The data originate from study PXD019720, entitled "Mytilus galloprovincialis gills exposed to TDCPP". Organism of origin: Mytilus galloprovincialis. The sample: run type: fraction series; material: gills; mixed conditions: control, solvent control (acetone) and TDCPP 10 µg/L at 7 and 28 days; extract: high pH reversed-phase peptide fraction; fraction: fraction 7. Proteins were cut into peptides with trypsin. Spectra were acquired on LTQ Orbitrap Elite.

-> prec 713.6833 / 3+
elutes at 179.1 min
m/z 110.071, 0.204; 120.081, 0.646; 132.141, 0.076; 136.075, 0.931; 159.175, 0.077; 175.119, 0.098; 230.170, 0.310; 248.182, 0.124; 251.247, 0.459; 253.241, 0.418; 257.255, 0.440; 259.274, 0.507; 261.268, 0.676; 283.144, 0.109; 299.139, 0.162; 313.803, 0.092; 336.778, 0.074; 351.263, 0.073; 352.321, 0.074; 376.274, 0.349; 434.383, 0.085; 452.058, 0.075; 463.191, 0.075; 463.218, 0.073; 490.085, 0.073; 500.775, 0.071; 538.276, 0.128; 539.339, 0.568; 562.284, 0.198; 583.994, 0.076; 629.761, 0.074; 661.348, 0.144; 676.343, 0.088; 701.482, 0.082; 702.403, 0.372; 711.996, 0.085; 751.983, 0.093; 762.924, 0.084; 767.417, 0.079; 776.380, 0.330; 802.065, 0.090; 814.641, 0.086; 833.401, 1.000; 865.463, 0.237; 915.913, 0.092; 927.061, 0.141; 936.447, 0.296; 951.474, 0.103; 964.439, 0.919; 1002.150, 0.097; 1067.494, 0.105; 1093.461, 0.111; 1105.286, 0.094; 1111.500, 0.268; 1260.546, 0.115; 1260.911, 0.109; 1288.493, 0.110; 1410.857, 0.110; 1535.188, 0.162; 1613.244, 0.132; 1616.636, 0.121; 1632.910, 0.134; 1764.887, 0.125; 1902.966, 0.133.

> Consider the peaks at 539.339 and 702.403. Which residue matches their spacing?
The difference is 163.064, which corresponds to tyrosine (Y), residue mass 163.063.

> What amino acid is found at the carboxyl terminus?
K, that is, lysine.

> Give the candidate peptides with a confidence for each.
1. [TMT6plex]-SMNVDGMFYYYYK[TMT6plex] (confidence 99%)

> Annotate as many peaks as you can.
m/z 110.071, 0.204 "unknown"; 120.081, 0.646 "F immonium"; 132.141, 0.076 "unknown"; 136.075, 0.931 "Y immonium"; 159.175, 0.077 "unknown"; 175.119, 0.098 "unknown"; 230.170, 0.310 "whole tag"; 248.182, 0.124 "unknown"; 251.247, 0.459 "unknown"; 253.241, 0.418 "unknown"; 257.255, 0.440 "unknown"; 259.274, 0.507 "unknown"; 261.268, 0.676 "unknown"; 283.144, 0.109 "unknown"; 299.139, 0.162 "unknown"; 313.803, 0.092 "unknown"; 336.778, 0.074 "unknown"; 351.263, 0.073 "unknown"; 352.321, 0.074 "unknown"; 376.274, 0.349 "y1"; 434.383, 0.085 "unknown"; 452.058, 0.075 "unknown"; 463.191, 0.075 "unknown"; 463.218, 0.073 "unknown"; 490.085, 0.073 "unknown"; 500.775, 0.071 "unknown"; 538.276, 0.128 "unknown"; 539.339, 0.568 "y2"; 562.284, 0.198 "b3"; 583.994, 0.076 "unknown"; 629.761, 0.074 "unknown"; 661.348, 0.144 "b4"; 676.343, 0.088 "unknown"; 701.482, 0.082 "unknown"; 702.403, 0.372 "y3"; 711.996, 0.085 "unknown"; 751.983, 0.093 "unknown"; 762.924, 0.084 "unknown"; 767.417, 0.079 "unknown"; 776.380, 0.330 "b5"; 802.065, 0.090 "unknown"; 814.641, 0.086 "unknown"; 833.401, 1.000 "b6"; 865.463, 0.237 "y4"; 915.913, 0.092 "unknown"; 927.061, 0.141 "unknown"; 936.447, 0.296 "a7"; 951.474, 0.103 "unknown"; 964.439, 0.919 "b7"; 1002.150, 0.097 "unknown"; 1067.494, 0.105 "unknown"; 1093.461, 0.111 "unknown"; 1105.286, 0.094 "unknown"; 1111.500, 0.268 "b8"; 1260.546, 0.115 "unknown"; 1260.911, 0.109 "unknown"; 1288.493, 0.110 "unknown"; 1410.857, 0.110 "unknown"; 1535.188, 0.162 "unknown"; 1613.244, 0.132 "unknown"; 1616.636, 0.121 "unknown"; 1632.910, 0.134 "unknown"; 1764.887, 0.125 "unknown"; 1902.966, 0.133 "unknown".